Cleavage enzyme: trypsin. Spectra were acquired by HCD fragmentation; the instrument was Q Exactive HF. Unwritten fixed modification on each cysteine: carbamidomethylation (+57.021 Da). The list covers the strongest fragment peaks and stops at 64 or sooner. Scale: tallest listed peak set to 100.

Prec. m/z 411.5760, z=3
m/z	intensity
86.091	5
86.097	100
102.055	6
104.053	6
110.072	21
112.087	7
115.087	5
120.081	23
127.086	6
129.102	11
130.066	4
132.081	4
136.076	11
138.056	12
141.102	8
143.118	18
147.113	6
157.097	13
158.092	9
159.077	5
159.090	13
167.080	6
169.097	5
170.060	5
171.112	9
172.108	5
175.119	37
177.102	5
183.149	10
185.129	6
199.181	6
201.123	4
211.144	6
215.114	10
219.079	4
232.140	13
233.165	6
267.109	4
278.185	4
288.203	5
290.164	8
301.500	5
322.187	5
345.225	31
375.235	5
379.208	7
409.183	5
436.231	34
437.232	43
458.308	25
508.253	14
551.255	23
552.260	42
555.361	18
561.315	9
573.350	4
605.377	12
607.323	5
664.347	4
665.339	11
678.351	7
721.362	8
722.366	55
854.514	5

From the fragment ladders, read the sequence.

In neutral form, the 3+ precursor at m/z 411.5760 has a mass of 1231.706 Da.

y series, read from the C-terminus, beginning at water plus a proton (19.018):
y1 175.119: +156.101 = R
y2 232.140: +57.021 = G
y3 345.225: +113.085 = L/I
y4 458.308: +113.083 = L/I
y5 555.361: +97.053 = P
y(n) 854.514: +299.153 = tentatively L/I + W, order unknown
From the last y ion to the intact peptide (MH+): 378.20 = a stretch that the mass alone does not identify

Starting from a proton (1.007), the b series reads from the N-terminus:
b2 171.112: +170.105 = tentatively A + V, or G + L/I, order unknown
b4 379.208: +208.096 = tentatively A + H, order unknown
b5 508.253: +129.045 = E
b6 607.323: +99.070 = V
b7 678.351: +71.028 = A

Sequence with mass gaps: [gap 170.105][gap 208.096]EVAPLLGR. L = Leu or Ile.

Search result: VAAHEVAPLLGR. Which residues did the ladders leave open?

170.105 Da is VA, whose residues add up to 170.106.
208.096 Da is AH, whose residues add up to 208.096.
Its calculated mass is 1231.704 Da, and the precursor gives 1231.706.

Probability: 0.99
Peak identities: imm(L/I) (86.097), y1 (175.119), y3 (345.225), y4 (458.308), imm(H) (110.072), y5 (555.361), a2 (143.118), b5 (508.253), y2 (232.140), y2-NH3 (215.114), int(PL-CO) (183.149), b2 (171.112), y1-NH3 (158.092), int(AP-CO) (141.102), b7 (678.351), imm(R-NH3) (112.087), b4 (379.208), int(PL) (211.144), imm(E) (102.055), b6 (607.323), int(AP) (169.097), y8 (854.514), int(AAHE) (409.183), int(HE) (267.109), y5²⁺ (278.185)